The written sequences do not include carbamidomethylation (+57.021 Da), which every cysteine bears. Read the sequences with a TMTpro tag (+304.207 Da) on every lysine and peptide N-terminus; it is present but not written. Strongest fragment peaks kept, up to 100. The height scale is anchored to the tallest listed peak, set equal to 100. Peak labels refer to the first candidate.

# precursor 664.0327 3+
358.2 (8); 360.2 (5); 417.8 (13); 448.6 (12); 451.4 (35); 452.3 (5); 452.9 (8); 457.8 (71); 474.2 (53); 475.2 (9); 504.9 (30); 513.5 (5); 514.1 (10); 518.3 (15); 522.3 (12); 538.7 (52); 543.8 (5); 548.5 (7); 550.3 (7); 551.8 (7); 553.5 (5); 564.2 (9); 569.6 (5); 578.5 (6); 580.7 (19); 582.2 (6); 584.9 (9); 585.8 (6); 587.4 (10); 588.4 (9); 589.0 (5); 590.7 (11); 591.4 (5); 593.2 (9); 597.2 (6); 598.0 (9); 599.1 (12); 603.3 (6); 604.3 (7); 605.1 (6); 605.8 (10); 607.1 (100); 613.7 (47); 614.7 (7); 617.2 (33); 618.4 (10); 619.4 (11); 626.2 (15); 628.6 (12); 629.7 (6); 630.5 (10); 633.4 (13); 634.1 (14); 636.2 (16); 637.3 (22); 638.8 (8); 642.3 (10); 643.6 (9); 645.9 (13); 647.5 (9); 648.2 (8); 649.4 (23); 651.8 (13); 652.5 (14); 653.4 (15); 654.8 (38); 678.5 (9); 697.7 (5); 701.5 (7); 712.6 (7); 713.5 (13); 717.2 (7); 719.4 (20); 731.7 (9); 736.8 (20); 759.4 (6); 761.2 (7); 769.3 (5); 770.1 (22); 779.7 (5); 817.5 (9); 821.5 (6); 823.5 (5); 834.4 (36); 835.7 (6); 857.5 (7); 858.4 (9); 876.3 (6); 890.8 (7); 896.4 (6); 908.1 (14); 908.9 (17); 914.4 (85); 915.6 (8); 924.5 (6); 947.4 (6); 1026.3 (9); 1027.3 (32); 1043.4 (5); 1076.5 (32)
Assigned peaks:
- 518.3: y(4)+
- 617.2: y(5)+
- 817.5: y(7)+
- 914.4: y(8)+
- 457.8: y(8)++
- 1043.4: y(9)+
- 522.3: y(9)++
- 636.2: y(11)++
- 719.4: b(4)+
- 834.4: b(5)+
- 947.4: b(6)+
- 474.2: b(6)++
- 1076.5: b(7)+
- 538.7: b(7)++
- 587.4: b(8)++
- 736.8: b(11)++
- 678.5: b(10)-H2O++
- 618.4: y(5)+ M+1
- 915.6: y(8)+ M+1
Best match: AVMIDLEPTVVDEVR - almost certain, 99%
Mods: only the fixed ones
Calculated mass: 1989.0777 Da
Mass error: -0.7 ppm
Bond coverage: 7 of 14
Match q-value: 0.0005
From protein: Tubulin alpha-8 chain (TUBA8, Q9NY65)
Position in protein: 65-79
Species: Homo sapiens

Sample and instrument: Species sampled: Homo sapiens. The digestion used trypsin. Acquisition: CID on Orbitrap Fusion Lumos. Expect fragment mass errors of up to 0.5 m/z.